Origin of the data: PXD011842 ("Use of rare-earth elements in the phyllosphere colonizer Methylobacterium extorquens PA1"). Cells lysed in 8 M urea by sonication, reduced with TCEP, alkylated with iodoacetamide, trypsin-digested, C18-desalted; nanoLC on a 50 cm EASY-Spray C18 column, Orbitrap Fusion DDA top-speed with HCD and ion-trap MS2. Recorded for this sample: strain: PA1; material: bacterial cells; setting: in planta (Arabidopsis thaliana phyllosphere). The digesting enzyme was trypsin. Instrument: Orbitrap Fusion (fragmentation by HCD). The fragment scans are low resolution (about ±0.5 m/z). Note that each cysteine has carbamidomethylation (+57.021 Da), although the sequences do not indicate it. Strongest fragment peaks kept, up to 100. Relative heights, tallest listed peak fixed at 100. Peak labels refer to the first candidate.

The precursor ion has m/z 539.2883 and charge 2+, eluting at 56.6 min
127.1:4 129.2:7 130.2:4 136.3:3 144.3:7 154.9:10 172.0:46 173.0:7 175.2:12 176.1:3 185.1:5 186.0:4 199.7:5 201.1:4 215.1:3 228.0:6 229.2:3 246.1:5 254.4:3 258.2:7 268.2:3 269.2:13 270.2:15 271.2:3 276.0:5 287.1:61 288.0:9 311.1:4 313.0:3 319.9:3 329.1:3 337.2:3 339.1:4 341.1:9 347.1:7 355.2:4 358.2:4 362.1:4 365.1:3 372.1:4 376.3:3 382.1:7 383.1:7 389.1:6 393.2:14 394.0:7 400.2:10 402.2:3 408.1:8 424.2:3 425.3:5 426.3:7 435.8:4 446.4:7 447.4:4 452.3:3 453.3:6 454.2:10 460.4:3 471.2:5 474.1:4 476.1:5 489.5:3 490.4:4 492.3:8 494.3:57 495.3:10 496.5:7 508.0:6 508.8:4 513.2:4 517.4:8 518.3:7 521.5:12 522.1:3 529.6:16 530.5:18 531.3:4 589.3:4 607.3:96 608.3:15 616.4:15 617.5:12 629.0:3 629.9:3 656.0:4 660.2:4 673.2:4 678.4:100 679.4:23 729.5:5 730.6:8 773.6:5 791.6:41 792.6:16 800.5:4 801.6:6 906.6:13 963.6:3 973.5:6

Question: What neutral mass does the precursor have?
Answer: First m/z − 1.00728, then × 2: 1076.562 Da.

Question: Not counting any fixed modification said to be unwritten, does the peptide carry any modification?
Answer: The answer is no.

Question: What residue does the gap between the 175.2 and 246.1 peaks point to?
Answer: The gap comes to 70.9. The residue that fits is alanine (A), residue mass 71.0.

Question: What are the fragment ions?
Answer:
* 175.2 = y1 +R
* 246.1 = y2 +A
* 393.2 = y3 +F
* 494.3 = y4 +T
* 607.3 = y5 +L
* 678.4 = y6 +A
* 791.6 = y7 +L
* 906.6 = y8 +D
* 963.6 = y9 +G
* 172.0 = b2 +NG
* 287.1 = b3 +D
* 400.2 = b4 +L
* 471.2 = b5 +A
* 589.3 = y5-H2O
* 154.9 = b2-NH3
* 269.2 = b3-H2O
* 382.1 = b4-H2O
* 454.2 = b5-NH3
* 530.5 = prec-H2O++
* 495.3 = y4 M+1
* 608.3 = y5 M+1
* 679.4 = y6 M+1
* 792.6 = y7 M+1

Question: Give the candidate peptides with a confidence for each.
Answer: NGDLALTFAR, 0.99

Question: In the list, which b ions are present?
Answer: b2, b3, b4 and b5.

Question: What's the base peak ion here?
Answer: m/z 678.4: y6, the last 6 residues (ALTFAR), charge 1+.

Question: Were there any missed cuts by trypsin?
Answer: Count: 0.

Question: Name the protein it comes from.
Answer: Uncharacterized protein (BK022_27070, A0A1S1NQN7), residues 79 to 88 (other genes whose proteins hold it: 1).